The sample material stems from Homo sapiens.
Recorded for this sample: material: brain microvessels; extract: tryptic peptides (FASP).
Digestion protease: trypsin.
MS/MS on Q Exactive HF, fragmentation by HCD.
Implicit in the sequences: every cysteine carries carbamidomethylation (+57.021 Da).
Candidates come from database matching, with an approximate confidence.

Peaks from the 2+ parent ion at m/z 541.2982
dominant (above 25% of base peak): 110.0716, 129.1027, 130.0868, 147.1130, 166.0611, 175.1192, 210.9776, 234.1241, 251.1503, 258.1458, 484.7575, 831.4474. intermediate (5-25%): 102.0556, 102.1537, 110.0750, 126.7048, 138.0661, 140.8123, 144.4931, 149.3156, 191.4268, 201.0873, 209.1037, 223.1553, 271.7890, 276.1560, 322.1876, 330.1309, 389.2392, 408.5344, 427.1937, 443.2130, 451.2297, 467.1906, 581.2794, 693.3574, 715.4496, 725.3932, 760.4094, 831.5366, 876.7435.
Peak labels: imm H at 110.0716, y7 at 831.4474, b2 at 251.1503, y1-H2O at 129.1027, y8^2+ at 484.7575, y1 at 147.1130, y2-H2O at 258.1458, y1-NH3 at 130.0868, b6 at 693.3574, a2 at 223.1553, y3 at 389.2392, int AE at 201.0873, int AEE at 330.1309, int HA at 209.1037, y2 at 276.1560, int HAEE at 467.1906, b3 at 322.1876, y6 at 760.4094, imm E at 102.0556, int AEEI at 443.2130, b4 at 451.2297
Peptide matches:
#1 IHAEEILEK, confident, 99%
Modified residues: none; Chemical formula: C48H80N12O16; Theoretical neutral mass: 1080.5815 Da; Bonds covered: 7 of 8; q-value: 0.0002; From protein: Epithelial membrane protein 3 (EMP3, P54852); Residues: 120-128